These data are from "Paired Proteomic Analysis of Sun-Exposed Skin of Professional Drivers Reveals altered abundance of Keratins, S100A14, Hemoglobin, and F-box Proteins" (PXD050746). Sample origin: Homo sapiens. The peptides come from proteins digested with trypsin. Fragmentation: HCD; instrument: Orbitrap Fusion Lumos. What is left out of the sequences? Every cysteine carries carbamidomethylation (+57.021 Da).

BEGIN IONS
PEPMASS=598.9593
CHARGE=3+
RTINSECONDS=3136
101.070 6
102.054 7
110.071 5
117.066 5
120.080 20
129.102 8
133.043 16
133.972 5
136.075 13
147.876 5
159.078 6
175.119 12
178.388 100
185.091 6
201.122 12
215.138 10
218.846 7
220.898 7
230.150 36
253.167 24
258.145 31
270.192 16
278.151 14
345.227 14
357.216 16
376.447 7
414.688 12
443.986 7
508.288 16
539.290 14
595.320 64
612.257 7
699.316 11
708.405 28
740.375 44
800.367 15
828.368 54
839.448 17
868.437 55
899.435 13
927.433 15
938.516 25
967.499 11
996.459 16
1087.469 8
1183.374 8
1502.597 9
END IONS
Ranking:
1) LRPGDCEVCISYLGR	99%
Monoisotopic mass: 1793.8553 Da; Error: +0.4 ppm; Protein: Mesencephalic astrocyte-derived neurotrophic factor (MANF, P55145); Position in protein: 25-39; Species: Homo sapiens; Precursor neutral mass: 1793.856 Da; Termini: one end was not made by the enzyme; Stretches of unproven order: L1-R2, P3-D5, L13-G14
Interpreted peaks:
* 102.05 = immonium E
* 133.04 = immonium C(cam)
* 136.08 = immonium Y
* 175.12 = y1
* 201.12 = internal-IS
* 253.17 = b2-NH3
* 270.19 = b2
* 345.23 = y3
* 414.69 = b7++
* 508.29 = y4
* 539.29 = b5
* 595.32 = y5
* 699.32 = b6
* 708.41 = y6
* 800.37 = a7
* 828.37 = b7
* 868.44 = y7
* 899.44 = a8
* 927.43 = b8
* 967.50 = y8
* 1087.47 = b9